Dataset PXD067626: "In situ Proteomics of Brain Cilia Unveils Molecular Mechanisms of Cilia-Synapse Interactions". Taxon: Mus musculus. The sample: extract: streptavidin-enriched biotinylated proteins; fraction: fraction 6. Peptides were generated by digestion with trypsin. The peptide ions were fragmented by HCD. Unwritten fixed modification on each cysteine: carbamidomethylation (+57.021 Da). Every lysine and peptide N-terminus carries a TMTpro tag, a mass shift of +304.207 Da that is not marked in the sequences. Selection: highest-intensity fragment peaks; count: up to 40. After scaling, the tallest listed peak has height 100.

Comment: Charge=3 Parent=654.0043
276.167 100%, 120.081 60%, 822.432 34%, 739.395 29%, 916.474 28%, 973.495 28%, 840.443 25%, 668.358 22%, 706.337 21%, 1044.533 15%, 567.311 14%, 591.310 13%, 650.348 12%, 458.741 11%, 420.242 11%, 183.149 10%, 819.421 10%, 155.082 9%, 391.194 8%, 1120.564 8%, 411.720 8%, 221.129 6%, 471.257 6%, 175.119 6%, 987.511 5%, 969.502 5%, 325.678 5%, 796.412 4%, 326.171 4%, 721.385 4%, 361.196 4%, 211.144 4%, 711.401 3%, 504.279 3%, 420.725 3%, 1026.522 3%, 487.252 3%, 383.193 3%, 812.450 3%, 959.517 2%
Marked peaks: 120.081 is imm F, 155.082 is internal-GP, 175.119 is y1, 183.149 is internal-PL-CO, 211.144 is internal-PL, 276.167 is y2, 326.171 is internal-PLD, 383.193 is internal-GPLD, 391.194 is y3, 420.242 is b1, 458.741 is y8++, 487.252 is y9++, 504.279 is y4, 567.311 is b2, 591.310 is y5, 650.348 is b3-H2O, 668.358 is b3, 706.337 is y6, 711.401 is a4, 721.385 is b4-H2O, 739.395 is b4, 812.450 is a5, 819.421 is y7, 822.432 is b5-H2O, 840.443 is b5, 916.474 is y8, 959.517 is a6, 969.502 is b6-H2O, 973.495 is y9, 987.511 is b6, 1026.522 is b7-H2O, 1044.533 is b7, 1120.564 is y10
Call: DFTATFGPLDSLN(+0.98)TR
Estimated confidence: 99%
Chemical formula: C81[13C]7H135N19[15N]2O29; Theoretical neutral mass: 1958.9910 Da; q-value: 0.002; Precursor neutral mass: 1958.991 Da; Residues the ladder does not order: none